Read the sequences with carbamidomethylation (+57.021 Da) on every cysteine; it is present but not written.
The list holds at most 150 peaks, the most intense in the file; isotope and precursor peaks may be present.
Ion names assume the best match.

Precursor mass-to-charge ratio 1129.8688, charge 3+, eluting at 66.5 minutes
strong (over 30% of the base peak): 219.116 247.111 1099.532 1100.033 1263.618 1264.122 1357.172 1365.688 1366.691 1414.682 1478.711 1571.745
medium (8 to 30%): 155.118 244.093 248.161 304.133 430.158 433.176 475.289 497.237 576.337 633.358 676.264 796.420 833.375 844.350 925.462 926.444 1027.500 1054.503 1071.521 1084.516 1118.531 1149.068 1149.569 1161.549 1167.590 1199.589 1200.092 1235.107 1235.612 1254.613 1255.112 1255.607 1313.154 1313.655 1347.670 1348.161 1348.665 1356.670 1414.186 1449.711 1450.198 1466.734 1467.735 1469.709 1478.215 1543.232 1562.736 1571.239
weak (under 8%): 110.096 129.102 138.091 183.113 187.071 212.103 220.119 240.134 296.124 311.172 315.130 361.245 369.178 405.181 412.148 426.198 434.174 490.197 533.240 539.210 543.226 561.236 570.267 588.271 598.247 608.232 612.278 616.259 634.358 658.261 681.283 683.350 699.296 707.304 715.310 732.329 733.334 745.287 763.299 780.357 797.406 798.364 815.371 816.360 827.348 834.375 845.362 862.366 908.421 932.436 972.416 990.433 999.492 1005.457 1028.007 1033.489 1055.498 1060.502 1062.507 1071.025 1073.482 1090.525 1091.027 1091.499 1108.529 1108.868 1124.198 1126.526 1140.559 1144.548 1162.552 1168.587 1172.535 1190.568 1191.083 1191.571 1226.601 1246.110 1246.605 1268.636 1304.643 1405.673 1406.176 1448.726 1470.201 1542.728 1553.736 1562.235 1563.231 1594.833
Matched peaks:
129.102: y_1-18
183.113: b_2-64
187.071: int GE
219.116: a_2
220.119: a_2 isotope
240.134: b_3-64
244.093: int GEG
247.111: b_2
248.161: y_2
304.133: b_3
315.130: int GEGA
361.245: y_3
369.178: b_4-64
405.181: a_4
426.198: b_5-64
433.176: b_4
475.289: y_4
490.197: b_5
497.237: b_6-64
533.240: a_6
543.226: b_6-18
561.236: b_6
576.337: y_5
633.358: y_6
634.358: y_6 isotope
676.264: b_7
683.350: y_12^2
699.296: b_8-64
745.287: b_8-18
763.299: b_8
796.420: y_7
798.364: b_9-64
844.350: b_9-18
862.366: b_9
925.462: y_8
972.416: b_11-18
990.433: b_11
1027.500: y_19^2
1028.007: y_19^2 isotope
1054.503: y_9
1055.498: y_9 isotope
1062.507: y_20-17^2
1071.025: y_20^2
1071.521: y_20^2 isotope
1090.525: y_21-18^2
1091.027: y_21-18^2 isotope
1099.532: y_21^2
1100.033: y_21^2 isotope
1108.529: prec-64^3
1108.868: prec-64^3 isotope
1124.198: prec-17^3
1140.559: y_22-17^2
1149.068: y_22^2
1149.569: y_22^2 isotope
1167.590: y_10
1168.587: y_10 isotope
1172.535: b_13-18
1199.589: y_23^2
1200.092: y_23^2 isotope
1226.601: y_24-17^2
1235.107: y_24^2
1235.612: y_24^2 isotope
1254.613: y_25-18^2
1255.112: y_25-17^2
1255.607: y_25-17^2 isotope
1263.618: y_25^2
1264.122: y_25^2 isotope
1268.636: y_11
1304.643: y_26-17^2
1313.154: y_26^2
1313.655: y_26^2 isotope
1347.670: y_12-18
1348.665: y_12-18 isotope
1356.670: y_27^2
1357.172: y_27^2 isotope
1365.688: y_12
1366.691: y_12 isotope
1405.673: y_28-17^2
1406.176: y_28-17^2 isotope
1414.186: y_28^2
1414.682: y_28^2 isotope
1448.726: y_13-18
1449.711: y_29^2
1466.734: y_13
1467.735: y_13 isotope
1469.709: y_30-17^2
1470.201: y_30-17^2 isotope
1478.215: y_30^2
1478.711: y_30^2 isotope
1542.728: y_31^2
1543.232: y_31^2 isotope
1562.736: y_32-17^2
1563.231: y_32-17^2 isotope
1571.239: y_32^2
1571.745: y_32^2 isotope
1594.833: y_14
Leading candidate: M(+15.99)VGEGADSVGATVGSGSSNNKTPTLEEYGTNLTK
Match confidence: 99%
Modifications: oxidation on M1
Elemental formula: C139H227N39O57S
Calculated monoisotopic mass: 3386.5784 Da
Matched intensity: 84%
Source protein: Uncharacterized protein (KIW84_071019, A0A9D4VH92)
Taxon: Pisum sativum
Observed mass: 3386.585 Da

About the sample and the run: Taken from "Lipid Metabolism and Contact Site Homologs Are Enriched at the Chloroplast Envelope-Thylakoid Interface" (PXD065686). Sample: Lathyrus oleraceus. Recorded for this sample: material: chloroplast membrane fraction; extract: sucrose gradient membrane fraction, in-gel tryptic digest. The proteins were cleaved with trypsin. MS used: Orbitrap Eclipse.